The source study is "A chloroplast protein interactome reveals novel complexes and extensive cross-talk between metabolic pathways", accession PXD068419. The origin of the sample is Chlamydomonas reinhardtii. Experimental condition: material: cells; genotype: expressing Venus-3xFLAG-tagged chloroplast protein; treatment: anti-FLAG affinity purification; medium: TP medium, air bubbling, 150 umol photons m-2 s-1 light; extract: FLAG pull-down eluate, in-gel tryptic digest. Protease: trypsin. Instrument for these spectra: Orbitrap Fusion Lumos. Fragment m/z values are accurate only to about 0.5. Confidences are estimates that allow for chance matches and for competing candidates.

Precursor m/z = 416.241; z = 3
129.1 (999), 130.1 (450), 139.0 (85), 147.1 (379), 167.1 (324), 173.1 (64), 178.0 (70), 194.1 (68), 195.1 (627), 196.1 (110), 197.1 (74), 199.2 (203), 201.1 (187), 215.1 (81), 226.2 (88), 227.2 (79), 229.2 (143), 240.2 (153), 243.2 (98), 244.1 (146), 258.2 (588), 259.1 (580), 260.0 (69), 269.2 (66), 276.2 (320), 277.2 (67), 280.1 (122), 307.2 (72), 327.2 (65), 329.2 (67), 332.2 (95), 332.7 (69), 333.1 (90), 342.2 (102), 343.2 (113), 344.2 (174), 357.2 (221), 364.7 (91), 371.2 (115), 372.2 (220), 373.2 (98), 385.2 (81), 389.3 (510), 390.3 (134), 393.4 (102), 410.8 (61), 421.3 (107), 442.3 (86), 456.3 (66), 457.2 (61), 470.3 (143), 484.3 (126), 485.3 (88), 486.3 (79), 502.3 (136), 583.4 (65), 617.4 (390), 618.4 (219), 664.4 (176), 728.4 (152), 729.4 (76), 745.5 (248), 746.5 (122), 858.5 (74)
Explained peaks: y1 +K (147.1), y5 (617.4), y1-18 (129.1), y3^2 or b3^2 (195.1), b2-18 or y2-18 (258.2), y2 or b2 (276.2), b3-18 or y3-18 (371.2), b3-17 or y3-17 (372.2), y3 or b3 (389.3), b4-18 or y4-18 (484.3), y4 or b4 (502.3), y6 or b6 (745.5)
Possible identities:
- QM(+15.99)IIKDILEK: 98%
Modified residues: oxidation on M2; Molecular formula: C55H99N13O17S; Monoisotopic mass: 1245.7003 Da; Explained intensity: 42%; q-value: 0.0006; Neutral mass: 1245.701 Da